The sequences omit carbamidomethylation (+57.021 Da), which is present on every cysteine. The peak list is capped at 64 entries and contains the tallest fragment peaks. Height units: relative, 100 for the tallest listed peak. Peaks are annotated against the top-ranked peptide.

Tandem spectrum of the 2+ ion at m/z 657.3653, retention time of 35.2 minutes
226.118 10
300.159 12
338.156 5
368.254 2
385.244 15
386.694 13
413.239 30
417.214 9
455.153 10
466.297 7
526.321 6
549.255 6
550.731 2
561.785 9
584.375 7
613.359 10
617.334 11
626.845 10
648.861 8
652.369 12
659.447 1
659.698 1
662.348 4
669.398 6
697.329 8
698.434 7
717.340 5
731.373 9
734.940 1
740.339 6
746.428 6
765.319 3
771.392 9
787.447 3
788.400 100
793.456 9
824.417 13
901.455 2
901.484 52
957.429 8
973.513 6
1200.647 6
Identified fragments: y8 788.400 | y9 901.484 | b4 413.239 | a4 385.244 | b3 300.159 | y6 617.334 | y4 417.214 | y7 731.373 | b8-NH3 793.456 | prec-NH3²⁺ 648.861 | y12 1200.647 | b5 526.321
Call: LGELLGNLSNAGR
Estimated probability: 99%
Alternatives: none found
Modified residues: none
Precursor mass error: +4.7 ppm
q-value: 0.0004
From protein: Uncharacterized protein (CHLRE_03g145867v5, A0A2K3DVD3)
Observed mass: 1312.716 Da

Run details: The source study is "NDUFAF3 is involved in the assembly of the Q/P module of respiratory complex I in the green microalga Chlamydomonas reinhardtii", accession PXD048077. Sample: Chlamydomonas reinhardtii. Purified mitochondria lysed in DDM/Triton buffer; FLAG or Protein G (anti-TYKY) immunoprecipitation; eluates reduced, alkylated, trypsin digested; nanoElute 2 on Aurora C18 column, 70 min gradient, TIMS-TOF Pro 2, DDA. Experimental condition: material: purified mitochondria; extract: immunoprecipitation eluate. Protein digestion was performed with trypsin. MS/MS acquired on Q Exactive.